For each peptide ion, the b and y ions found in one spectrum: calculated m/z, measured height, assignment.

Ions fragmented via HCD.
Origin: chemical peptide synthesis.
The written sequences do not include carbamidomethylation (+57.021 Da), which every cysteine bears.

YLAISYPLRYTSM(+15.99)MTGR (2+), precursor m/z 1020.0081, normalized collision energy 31
175.119; 35 [y1] | 232.140; 18 [y2]
277.155; 72 [b2] | 333.188; 18 [y3]
348.192; 100 [b3] | 461.276; 10 [b4]
548.308; 10 [b5] | 664.826; 9 [y11^2]
1077.609; 11 [b9] | 1341.720; 8 [b11]
1428.752; 10 [b12]

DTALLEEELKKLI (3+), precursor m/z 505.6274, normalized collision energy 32
132.102; 9 [y1] | 217.082; 13 [b2]
245.186; 100 [y2] | 288.119; 3 [b3]
373.281; 4 [y3] | 436.776; 3 [y7^2]
501.298; 7 [y8^2] | 501.376; 3 [y4]
557.840; 30 [y9^2] | 614.382; 14 [y10^2]
649.900; 15 [y11^2] | 872.545; 5 [y7]
1001.588; 7 [y8]

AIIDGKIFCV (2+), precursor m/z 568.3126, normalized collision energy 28
118.086; 6 [y1] | 185.128; 63 [b2]
278.117; 18 [y2] | 298.213; 7 [b3]
413.239; 3 [b4] | 425.185; 7 [y3]
429.758; 4 [b8^2] | 470.261; 1 [b5]
476.252; 11 [y8^2] | 509.773; 1 [b9^2]
532.794; 1 [y9^2] | 538.269; 3 [y4]
598.356; 2 [b6] | 666.364; 3 [y5]
711.440; 6 [b7] | 723.386; 36 [y6]
838.413; 79 [y7] | 858.508; 8 [b8]
951.497; 100 [y8] | 1018.539; 4 [b9]
1064.581; 1 [y9]

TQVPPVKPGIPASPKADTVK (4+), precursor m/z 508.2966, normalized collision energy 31
147.113; 6 [y1] | 230.114; 54 [b2]
246.181; 1 [y2] | 329.182; 9 [b3]
338.526; 1 [y10^3] | 347.229; 3 [y3]
379.724; 5 [y7^2] | 424.255; 1 [b8^2]
427.578; 8 [y13^3] | 462.256; 1 [y4]
470.277; 1 [y14^3] | 507.285; 19 [y10^2]
523.287; 1 [b5] | 533.293; 1 [y5]
535.651; 8 [y16^3] | 563.827; 1 [y11^2]
568.001; 100 [y17^3] | 601.024; 13 [y18^3]
622.356; 1 [b6] | 640.864; 13 [y13^2]
704.912; 3 [y14^2] | 754.446; 1 [y15^2]
758.441; 5 [y7] | 802.972; 13 [y16^2]
845.473; 2 [y8] | 847.504; 1 [b8]
851.499; 4 [y17^2] | 916.510; 1 [y9]
1013.563; 6 [y10] | 1280.721; 2 [y13]

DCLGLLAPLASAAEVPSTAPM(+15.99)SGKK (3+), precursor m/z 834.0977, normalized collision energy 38
147.113; 4 [y1] | 275.208; 3 [y2]
276.065; 100 [b2] | 332.229; 5 [y3]
389.149; 24 [b3] | 419.261; 10 [y4]
446.170; 44 [b4] | 510.263; 6 [y10^2]
559.254; 14 [b5] | 559.797; 1 [y11^2]
566.297; 2 [y5] | 663.349; 44 [y6]
672.339; 6 [b6] | 734.387; 8 [y7]
743.376; 7 [b7] | 774.390; 1 [y16^2]
835.434; 7 [y8] | 840.428; 2 [b8]
879.459; 3 [y18^2] | 922.466; 6 [y9]
953.512; 2 [b9] | 1019.519; 63 [y10]
1118.587; 9 [y11] | 1247.630; 8 [y12]
1318.667; 9 [y13] | 1389.704; 6 [y14]
1476.736; 7 [y15] | 1547.773; 3 [y16]
1757.910; 2 [y18]

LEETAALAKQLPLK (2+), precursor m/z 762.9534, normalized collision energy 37
147.113; 44 [y1] | 243.134; 100 [b2]
260.197; 17 [y2] | 357.250; 88 [y3]
372.177; 23 [b3] | 470.334; 33 [y4]
526.845; 8 [y10^2] | 598.392; 19 [y5]
615.298; 11 [b6] | 726.487; 29 [y6]
797.524; 41 [y7] | 910.608; 29 [y8]
981.646; 39 [y9] | 1052.683; 20 [y10]
1153.730; 9 [y11] | 1282.773; 9 [y12]

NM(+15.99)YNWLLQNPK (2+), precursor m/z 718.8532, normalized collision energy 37
147.113; 18 [y1] | 244.166; 93 [y2]
262.086; 100 [b2] | 358.208; 57 [y3]
425.149; 12 [b3] | 486.267; 28 [y4]
539.192; 6 [b4] | 599.351; 54 [y5]
712.435; 42 [y6] | 725.271; 3 [b5]
898.515; 21 [y7] | 1012.557; 15 [y8]
1175.621; 9 [y9]

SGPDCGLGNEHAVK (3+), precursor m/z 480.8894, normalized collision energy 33
145.061; 68 [b2] | 147.113; 100 [y1]
159.113; 8 [y3^2] | 227.642; 11 [y4^2]
246.181; 36 [y2] | 317.218; 36 [y3]
377.696; 31 [y7^2] | 454.277; 32 [y4]
462.749; 18 [y9^2] | 542.764; 71 [y10^2]
600.277; 67 [y11^2] | 648.804; 50 [y12^2]
677.314; 27 [y13^2] | 697.363; 26 [y6]
754.384; 93 [y7] | 867.468; 15 [y8]
924.490; 37 [y9]

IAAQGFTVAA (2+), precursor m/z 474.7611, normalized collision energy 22
161.092; 1 [y2] | 260.160; 16 [y3]
361.208; 19 [y4] | 441.246; 5 [b5]
508.277; 4 [y5] | 588.314; 25 [b6]
689.362; 43 [b7] | 764.394; 3 [y8]
859.467; 100 [b9]

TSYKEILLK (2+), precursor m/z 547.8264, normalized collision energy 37
147.113; 100 [y1] | 189.087; 33 [b2]
260.197; 54 [y2] | 305.148; 1 [b5^2]
352.150; 3 [b3] | 361.690; 1 [b6^2]
372.255; 10 [y6^2] | 373.281; 24 [y3]
453.787; 18 [y7^2] | 480.245; 9 [b4]
486.365; 21 [y4] | 497.303; 28 [y8^2]
609.288; 36 [b5] | 615.408; 48 [y5]
722.372; 50 [b6] | 743.503; 48 [y6]
835.456; 23 [b7] | 906.566; 28 [y7]
948.540; 3 [b8] | 993.598; 8 [y8]

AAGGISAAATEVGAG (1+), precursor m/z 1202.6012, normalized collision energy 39
143.081; 36 [b2] | 147.076; 9 [y2]
200.103; 18 [b3] | 204.098; 7 [y3]
257.124; 100 [b4] | 303.166; 8 [y4]
370.208; 30 [b5] | 457.241; 40 [b6]
528.278; 34 [b7] | 599.315; 22 [b8]
670.352; 4 [b9]

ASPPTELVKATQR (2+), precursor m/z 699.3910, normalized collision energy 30
159.076; 1 [b2] | 404.225; 1 [y3]
475.262; 2 [y4] | 523.304; 1 [y9^2]
571.830; 8 [y10^2] | 583.272; 1 [b6]
603.357; 3 [y5] | 620.356; 100 [y11^2]
663.872; 3 [y12^2] | 702.426; 4 [y6]
795.425; 1 [b8] | 815.510; 2 [y7]
944.552; 2 [y8] | 1045.600; 2 [y9]
1142.653; 9 [y10] | 1239.706; 2 [y11]

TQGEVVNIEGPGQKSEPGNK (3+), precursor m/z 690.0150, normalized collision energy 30
147.113; 5 [y1] | 230.114; 78 [b2]
261.156; 4 [y2] | 287.135; 15 [b3]
318.177; 3 [y3] | 380.203; 1 [y7^2]
415.230; 55 [y4] | 416.178; 10 [b4]
515.246; 5 [b5] | 521.270; 7 [y10^2]
544.273; 3 [y5] | 549.781; 20 [y11^2]
614.302; 14 [y12^2] | 614.314; 14 [b6]
631.305; 8 [y6] | 670.844; 11 [y13^2]
727.865; 38 [y14^2] | 728.357; 26 [b7]
759.400; 5 [y7] | 777.400; 47 [y15^2]
826.934; 25 [y16^2] | 841.441; 1 [b8]
887.458; 1 [y8] | 891.455; 9 [y17^2]
919.966; 100 [y18^2] | 944.480; 2 [y9]
1041.532; 10 [y10] | 1098.554; 22 [y11]
1227.596; 17 [y12] | 1340.680; 3 [y13]
1437.733; 1 [b14] | 1454.723; 6 [y14]

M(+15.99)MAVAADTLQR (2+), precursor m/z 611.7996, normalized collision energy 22
175.119; 6 [y1] | 279.083; 52 [b2]
303.178; 4 [y2] | 350.120; 46 [b3]
416.262; 2 [y3] | 437.243; 1 [y8^2]
449.189; 49 [b4] | 517.309; 10 [y4]
520.226; 14 [b5] | 538.282; 4 [y10^2]
591.263; 8 [b6] | 632.336; 21 [y5]
703.373; 40 [y6] | 706.290; 4 [b7]
774.410; 100 [y7] | 807.338; 1 [b8]
873.479; 32 [y8] | 920.422; 1 [b9]
944.516; 83 [y9] | 1048.480; 2 [b10]
1075.556; 3 [y10]